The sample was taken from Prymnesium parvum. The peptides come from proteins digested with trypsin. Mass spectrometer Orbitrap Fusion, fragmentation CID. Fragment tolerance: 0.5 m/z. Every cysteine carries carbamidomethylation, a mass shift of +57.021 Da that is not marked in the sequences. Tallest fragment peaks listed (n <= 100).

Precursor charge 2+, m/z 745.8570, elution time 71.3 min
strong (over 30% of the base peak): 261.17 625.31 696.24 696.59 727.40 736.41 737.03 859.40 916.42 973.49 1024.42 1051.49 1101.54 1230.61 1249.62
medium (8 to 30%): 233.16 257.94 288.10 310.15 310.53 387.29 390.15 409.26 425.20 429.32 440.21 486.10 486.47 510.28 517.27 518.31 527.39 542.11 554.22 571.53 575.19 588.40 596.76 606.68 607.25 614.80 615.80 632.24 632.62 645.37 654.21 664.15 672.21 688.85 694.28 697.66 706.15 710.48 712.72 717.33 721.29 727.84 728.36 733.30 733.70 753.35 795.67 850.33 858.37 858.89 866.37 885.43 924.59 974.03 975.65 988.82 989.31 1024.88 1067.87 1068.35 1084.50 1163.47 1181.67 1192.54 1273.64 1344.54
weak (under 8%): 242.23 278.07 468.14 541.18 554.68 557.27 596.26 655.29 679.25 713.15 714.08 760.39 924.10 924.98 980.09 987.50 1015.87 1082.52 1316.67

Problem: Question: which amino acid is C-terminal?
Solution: That is lysine (K).

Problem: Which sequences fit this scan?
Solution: FLEQGGYADTVYK (0.99)

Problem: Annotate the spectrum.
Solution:
  310.15 y2
  409.26 y3
  510.28 y4
  625.31 y5
  696.24 y6
  859.40 y7
  916.42 y8
  973.49 y9
  1101.54 y10
  1230.61 y11
  615.80 y11 2+
  261.17 b2
  390.15 b3
  518.31 b4
  575.19 b5
  632.24 b6
  866.37 b8
  1082.52 b10
  1181.67 b11
  1344.54 b12
  679.25 y6-NH3
  1084.50 y10-NH3
  557.27 b5-H2O
  1163.47 b11-H2O
  233.16 a2
  1316.67 a12
  737.03 prec-H2O 2+

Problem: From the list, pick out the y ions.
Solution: y2, y3, y4, y5, y6, y7, y8, y9, y10 and y11.

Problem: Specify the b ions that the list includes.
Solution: b2, b3, b4, b5, b6, b8, b10, b11 and b12.

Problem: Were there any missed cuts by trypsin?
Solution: No missed cleavages.

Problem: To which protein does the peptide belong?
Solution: Myosin motor domain-containing protein (AB1Y20_008631, A0AB34IR19), residues 1510 to 1522.